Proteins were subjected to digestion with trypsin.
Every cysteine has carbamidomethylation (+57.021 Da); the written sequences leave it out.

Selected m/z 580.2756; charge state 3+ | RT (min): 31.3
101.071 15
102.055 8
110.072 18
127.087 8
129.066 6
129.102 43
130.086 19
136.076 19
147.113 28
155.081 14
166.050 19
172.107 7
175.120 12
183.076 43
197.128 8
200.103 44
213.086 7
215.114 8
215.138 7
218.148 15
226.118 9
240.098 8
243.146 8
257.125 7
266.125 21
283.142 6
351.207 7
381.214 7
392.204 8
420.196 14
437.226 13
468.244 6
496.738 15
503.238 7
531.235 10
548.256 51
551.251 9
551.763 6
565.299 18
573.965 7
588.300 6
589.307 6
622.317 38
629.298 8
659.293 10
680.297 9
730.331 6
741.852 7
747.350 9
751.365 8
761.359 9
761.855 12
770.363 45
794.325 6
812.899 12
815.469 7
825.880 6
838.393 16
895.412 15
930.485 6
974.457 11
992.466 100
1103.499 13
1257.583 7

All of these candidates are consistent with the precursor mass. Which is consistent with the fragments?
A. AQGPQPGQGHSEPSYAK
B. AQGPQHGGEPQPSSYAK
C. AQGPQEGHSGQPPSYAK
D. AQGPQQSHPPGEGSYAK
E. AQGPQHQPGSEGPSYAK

Which one? E, AQGPQHQPGSEGPSYAK. The matched b and y ions number 12 for A, 10 for B, 11 for C, 10 for D and 18 for E.

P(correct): 0.99
Matched peaks: 147.113 y1, 218.148 y2, 381.214 y3, 468.244 y4, 565.299 y5, 622.317 y6, 751.365 y7, 838.393 y8, 895.412 y9, 992.466 y10, 496.738 y10++, 1257.583 y12, 629.298 y12++, 741.852 y14++, 770.363 y15++, 200.103 b2, 257.125 b3, 747.350 b7, 129.102 y1-H2O, 130.086 y1-NH3, 974.457 y10-H2O, 1103.499 y11-NH3, 551.763 y11-H2O++, 761.359 y15-H2O++, 761.855 y15-NH3++, 825.880 y16-NH3++, 183.076 b2-NH3, 240.098 b3-NH3, 730.331 b7-NH3, 172.107 a2, 127.087 internal-GP-CO, 155.081 internal-GP, 226.118 internal-PQ, 266.125 internal-QH, 283.142 internal-QGP, 420.196 internal-GPQH, 101.071 imm. Q, 102.055 imm. E, 110.072 imm. H, 136.076 imm. Y